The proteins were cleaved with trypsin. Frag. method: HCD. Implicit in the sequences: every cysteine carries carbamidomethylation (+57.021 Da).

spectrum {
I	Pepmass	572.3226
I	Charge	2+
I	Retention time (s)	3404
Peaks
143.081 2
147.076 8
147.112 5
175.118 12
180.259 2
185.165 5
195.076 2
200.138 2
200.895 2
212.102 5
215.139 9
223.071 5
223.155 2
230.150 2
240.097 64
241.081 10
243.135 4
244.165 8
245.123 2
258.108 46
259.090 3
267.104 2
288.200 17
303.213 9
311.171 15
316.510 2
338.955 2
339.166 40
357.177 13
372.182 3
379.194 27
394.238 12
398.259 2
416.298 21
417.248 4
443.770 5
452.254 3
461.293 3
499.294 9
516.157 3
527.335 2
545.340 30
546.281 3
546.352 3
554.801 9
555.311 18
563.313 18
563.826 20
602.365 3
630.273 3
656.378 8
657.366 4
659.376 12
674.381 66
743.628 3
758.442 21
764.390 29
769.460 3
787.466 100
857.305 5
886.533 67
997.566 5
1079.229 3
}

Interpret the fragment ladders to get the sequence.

For precursor m/z 572.3226 and charge 2+: neutral mass 1142.631 Da.

y ladder, starting at 19.018 for water plus a proton, read from the C-terminus:
y1 147.112: +128.094 = K
y2 303.213: +156.101 = R
y3 416.298: +113.085 = L/I
y4 545.340: +129.042 = E
y5 674.381: +129.041 = E
y6 787.466: +113.085 = L/I
y7 886.533: +99.067 = V
From the last y ion up to MH+: 257.10 = a gap that may be A + W, or E + Q (this step gives no order)

In the b series, reading runs from the N-terminus and begins at a proton (1.007):
b2 258.108: +257.101 = a gap that may be A + W, or C(+57.02) + P, or E + Q (this step gives no order)
b3 357.177: +99.069 = V

Together the steps give [257.101]VLEELRK, with each open stretch written as its mass. L is written for L/I.

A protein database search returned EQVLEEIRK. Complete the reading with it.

257.101 Da is EQ, whose residues add up to 257.101.
Peptide mass: 1142.630 Da (calculated).

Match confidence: confident
Explained peaks:
y1	147.112
internal LE-CO	215.139
b2-H2O	240.097
b2-NH3	241.081
internal LE	243.135
b2	258.108
internal EE	259.090
y2	303.213
b3-H2O	339.166
b3	357.177
y6^2	394.238
y3	416.298
y7^2	443.770
b4-H2O	452.254
y4	545.340
precursor-H2O^2	563.313
y5-H2O	656.378
y5	674.381
y6-H2O	769.460
y6	787.466
y7	886.533
y8-NH3	997.566